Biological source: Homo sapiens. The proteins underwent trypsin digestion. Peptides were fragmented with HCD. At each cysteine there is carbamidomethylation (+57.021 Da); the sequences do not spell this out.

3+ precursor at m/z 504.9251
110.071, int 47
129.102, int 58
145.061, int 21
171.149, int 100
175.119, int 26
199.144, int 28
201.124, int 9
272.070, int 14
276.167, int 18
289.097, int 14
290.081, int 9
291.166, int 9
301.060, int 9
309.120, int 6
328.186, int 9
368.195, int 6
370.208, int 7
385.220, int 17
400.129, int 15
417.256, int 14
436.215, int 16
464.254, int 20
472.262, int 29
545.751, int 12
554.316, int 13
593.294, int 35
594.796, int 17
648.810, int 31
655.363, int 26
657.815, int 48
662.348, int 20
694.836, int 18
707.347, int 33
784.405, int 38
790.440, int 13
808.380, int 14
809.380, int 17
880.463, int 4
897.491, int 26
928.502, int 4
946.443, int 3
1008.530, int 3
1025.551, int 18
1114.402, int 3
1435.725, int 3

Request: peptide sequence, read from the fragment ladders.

The neutral mass calculated from the precursor m/z 504.9251 and charge 3+ is 1511.753 Da.

The y series is read from the C-terminus and starts from water plus a proton (19.018):
y ion 417.256: +398.238 = residues not identified by this step
y ion 554.316: +137.060 = H
y ion 655.363: +101.047 = T
y ion 784.405: +129.042 = E
y ion 897.491: +113.086 = L/I
y ion 1025.551: +128.060 = Q
Beyond the last y ion, up to the whole peptide (MH+): 487.21 = residues not identified by this step

Beginning at a proton (1.007), read the b ions from the N-terminus:
b2 199.144: +198.137 = maybe V + V
b3 328.186: +129.042 = E

Between the cleavages of b 328.186 and y 1025.551, by the precursor mass: 160.03 = C(+57.02)

What the steps support is [gap 198.137]ECQLETH[gap 398.238]; they leave the rest open. Leu and Ile weigh the same, so both are written L.

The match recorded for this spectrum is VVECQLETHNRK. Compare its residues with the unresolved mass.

VV accounts for the 198.137 gap (calc. 198.137).
NRK accounts for the 398.238 gap (calc. 398.239).
Total: 1511.751 Da calculated, 1511.753 Da from the precursor.

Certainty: confident
Assignments: 110.071 -> imm. H; 129.102 -> y1-H2O; 171.149 -> a2; 199.144 -> b2; 272.070 -> int. EC-H2O; 289.097 -> int. CQ; 290.081 -> int. EC; 328.186 -> b3; 417.256 -> y3; 554.316 -> y4; 593.294 -> y9++; 648.810 -> y10-H2O++; 655.363 -> y5; 657.815 -> y10++; 707.347 -> y11++; 784.405 -> y6; 880.463 -> y7-NH3; 897.491 -> y7; 1008.530 -> y8-NH3; 1025.551 -> y8